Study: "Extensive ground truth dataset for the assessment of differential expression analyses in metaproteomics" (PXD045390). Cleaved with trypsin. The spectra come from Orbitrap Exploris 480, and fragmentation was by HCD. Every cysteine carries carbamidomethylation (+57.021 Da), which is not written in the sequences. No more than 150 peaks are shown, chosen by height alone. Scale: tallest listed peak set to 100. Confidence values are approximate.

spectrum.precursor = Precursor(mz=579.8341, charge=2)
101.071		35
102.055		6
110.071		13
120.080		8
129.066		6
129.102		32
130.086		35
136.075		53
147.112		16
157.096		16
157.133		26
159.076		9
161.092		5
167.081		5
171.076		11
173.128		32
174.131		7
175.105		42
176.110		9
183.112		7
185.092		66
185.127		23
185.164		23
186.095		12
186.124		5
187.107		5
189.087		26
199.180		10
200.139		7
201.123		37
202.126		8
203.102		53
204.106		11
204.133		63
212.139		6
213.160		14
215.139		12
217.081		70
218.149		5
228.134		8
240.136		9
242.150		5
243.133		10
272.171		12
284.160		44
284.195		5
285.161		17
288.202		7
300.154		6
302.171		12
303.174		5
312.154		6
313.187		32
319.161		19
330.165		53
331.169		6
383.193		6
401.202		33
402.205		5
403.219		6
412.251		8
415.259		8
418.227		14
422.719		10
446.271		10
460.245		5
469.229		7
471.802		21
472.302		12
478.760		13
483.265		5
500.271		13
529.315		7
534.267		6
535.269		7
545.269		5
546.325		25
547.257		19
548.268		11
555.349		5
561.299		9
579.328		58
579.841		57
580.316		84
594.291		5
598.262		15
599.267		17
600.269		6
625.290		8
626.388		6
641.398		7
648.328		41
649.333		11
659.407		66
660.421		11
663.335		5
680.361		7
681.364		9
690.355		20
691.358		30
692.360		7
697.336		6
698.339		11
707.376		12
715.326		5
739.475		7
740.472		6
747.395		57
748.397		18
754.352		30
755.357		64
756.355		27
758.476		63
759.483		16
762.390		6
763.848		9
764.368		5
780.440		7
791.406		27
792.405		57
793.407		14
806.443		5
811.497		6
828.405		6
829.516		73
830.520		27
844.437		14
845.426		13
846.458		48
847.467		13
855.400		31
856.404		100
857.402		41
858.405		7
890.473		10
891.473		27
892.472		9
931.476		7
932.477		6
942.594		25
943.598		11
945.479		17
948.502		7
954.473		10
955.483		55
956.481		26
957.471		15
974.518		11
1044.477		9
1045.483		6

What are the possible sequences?
TDLAVLKVDGK
Reliability: 0.90

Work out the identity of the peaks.
y1-18 129.10, y1-17 130.09, y1 147.11, y2-18 186.12, y2-17 187.11, a2 189.09, y2 204.13, b2 217.08, LAV internal 284.20, DLA internal 300.15, a3 302.17, a3 13C 303.17, b3-18 312.15, y3 319.16, b3 330.17, b3 13C 331.17, b4-18 383.19, b4 401.20, b4 13C 402.21, b8-17(2+) 412.25, y8(2+) 415.26, y4 418.23, y9(2+) 471.80, y9(2+) 13C 472.30, b5 500.27, y10(2+) 529.32, y5 546.33, precursor(2+) 579.84, y6-18 641.40, y6 659.41, y7 758.48, y7 13C 759.48, y8-18 811.50, y8 829.52, y8 13C 830.52, y9 942.59, y9 13C 943.60